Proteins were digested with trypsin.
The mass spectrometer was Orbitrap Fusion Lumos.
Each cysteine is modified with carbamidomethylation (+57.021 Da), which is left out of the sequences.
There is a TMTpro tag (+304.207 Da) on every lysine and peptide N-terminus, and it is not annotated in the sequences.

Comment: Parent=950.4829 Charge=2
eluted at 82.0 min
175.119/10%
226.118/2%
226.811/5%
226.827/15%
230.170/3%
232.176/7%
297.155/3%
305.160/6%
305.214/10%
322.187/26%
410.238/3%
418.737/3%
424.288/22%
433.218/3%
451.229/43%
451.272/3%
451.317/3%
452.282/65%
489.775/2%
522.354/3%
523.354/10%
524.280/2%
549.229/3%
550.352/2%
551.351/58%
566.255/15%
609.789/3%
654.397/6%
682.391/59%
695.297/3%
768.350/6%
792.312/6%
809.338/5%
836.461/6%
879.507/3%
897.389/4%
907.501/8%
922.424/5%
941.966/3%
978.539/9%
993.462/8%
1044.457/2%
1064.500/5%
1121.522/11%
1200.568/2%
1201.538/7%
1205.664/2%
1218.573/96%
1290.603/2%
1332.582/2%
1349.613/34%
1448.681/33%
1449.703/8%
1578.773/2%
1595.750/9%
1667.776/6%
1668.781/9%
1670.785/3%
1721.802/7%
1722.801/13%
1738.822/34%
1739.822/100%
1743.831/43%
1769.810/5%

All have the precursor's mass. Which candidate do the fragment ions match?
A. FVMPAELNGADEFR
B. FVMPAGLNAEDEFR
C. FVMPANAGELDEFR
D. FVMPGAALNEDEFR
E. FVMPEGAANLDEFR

Answer: D (FVMPGAALNEDEFR). Counting the matched b and y ions gives 13 for A, 17 for B, 13 for C, 22 for D and 13 for E.

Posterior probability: 99%
Peak labels:
y11: 1218.573
b1: 452.282
b3: 682.391
b2: 551.351
y3: 451.229
y12: 1349.613
y13: 1448.681
y2: 322.187
a1: 424.288
y4: 566.255
y10: 1121.522
y1: 175.119
cleaved tag: 305.214
a2: 523.354
b7: 978.539
y8: 993.462
b6: 907.501
y11-NH3: 1201.538
a3: 654.397
b5: 836.461
y2-NH3: 305.160
y6-NH3: 792.312
y7: 922.424
y6: 809.338
y9: 1064.500
precursor-NH3 2+: 941.966
y4-NH3: 549.229
y11 2+: 609.789
internal PGAA: 297.155
y5: 695.297
a6: 879.507
internal PGAAL: 410.238
y3-H2O: 433.218
y11-H2O: 1200.568
internal PGA: 226.118
internal PGAALN: 524.280
b12: 1578.773
b9: 1205.664
y12-NH3: 1332.582